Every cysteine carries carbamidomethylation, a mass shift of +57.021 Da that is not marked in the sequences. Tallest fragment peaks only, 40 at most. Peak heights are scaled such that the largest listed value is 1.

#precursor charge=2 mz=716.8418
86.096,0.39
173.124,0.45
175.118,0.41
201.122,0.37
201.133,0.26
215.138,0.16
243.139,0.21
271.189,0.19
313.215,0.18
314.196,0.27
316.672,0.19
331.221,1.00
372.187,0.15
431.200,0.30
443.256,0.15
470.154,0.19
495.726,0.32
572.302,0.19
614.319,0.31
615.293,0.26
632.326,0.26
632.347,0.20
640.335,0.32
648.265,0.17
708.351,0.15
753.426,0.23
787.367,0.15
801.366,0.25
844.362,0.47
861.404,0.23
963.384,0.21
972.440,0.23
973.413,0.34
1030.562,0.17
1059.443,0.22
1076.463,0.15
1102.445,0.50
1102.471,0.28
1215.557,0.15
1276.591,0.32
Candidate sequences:
#1 SLIEEGGDWDRR - firm
Molecular formula: C60H93N19O22
Calculated mass: 1431.6743 Da
Mass error: -3.6 ppm
Matched intensity: 61%
From protein: 26S proteasome non-ATPase regulatory subunit 6 (PSMD6, Q15008)
Position in protein: 166-177
Species: Homo sapiens
Observed mass: 1431.669 Da
Assigned peaks: immonium L/I = 86.096 | y1 = 175.118 | b2 = 201.122 | y2-NH3 = 314.196 | y2 = 331.221 | y7++ = 431.200 | b4 = 443.256 | y8++ = 495.726 | b5 = 572.302 | y4-H2O = 614.319 | y4-NH3 = 615.293 | y4 = 632.326 | b8 = 801.366 | y7-NH3 = 844.362 | y7 = 861.404 | y8-H2O = 972.440 | y8-NH3 = 973.413 | y9-NH3 = 1102.445 | b10 = 1102.471 | y10-NH3 = 1215.557

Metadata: The origin of the sample is Homo sapiens. The sample: material: induced pluripotent stem cells; strain: 32R1-P32. The proteins underwent trypsin digestion. Instrument: TripleTOF 5600.